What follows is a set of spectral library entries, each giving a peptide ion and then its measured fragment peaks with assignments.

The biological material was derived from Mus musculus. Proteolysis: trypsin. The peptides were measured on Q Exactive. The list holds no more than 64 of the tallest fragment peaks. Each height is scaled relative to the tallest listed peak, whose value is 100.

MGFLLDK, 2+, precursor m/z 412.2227
104.053 5 imm(M)
110.071 3
113.071 100
116.053 13
120.081 26 imm(F)
129.102 20 y(1)-H2O
130.086 17 y(1)-NH3
132.081 4
144.048 2
147.113 27 y(1)
161.074 47 a(2)
175.118 3
189.102 9
199.180 7 int. LL-CO
201.123 2 int. LD-CO
209.092 3
215.118 2
217.097 1
226.118 6
227.175 2 int. LL
229.118 2 int. LD
231.113 2
233.164 20 int. FL-CO
235.126 2
244.129 6 y(2)-H2O
245.113 5 y(2)-NH3
245.165 2
261.159 12 int. FL
262.139 48 y(2)
263.121 9
271.144 2
273.160 1
291.116 4
301.141 2
308.142 18 a(3)
336.137 5 b(3)
342.202 2 int. LLD
357.213 2 y(3)-H2O
375.223 21 y(3)
488.307 11 y(4)
536.345 2
635.375 6 y(5)
647.376 2
Probability: 0.99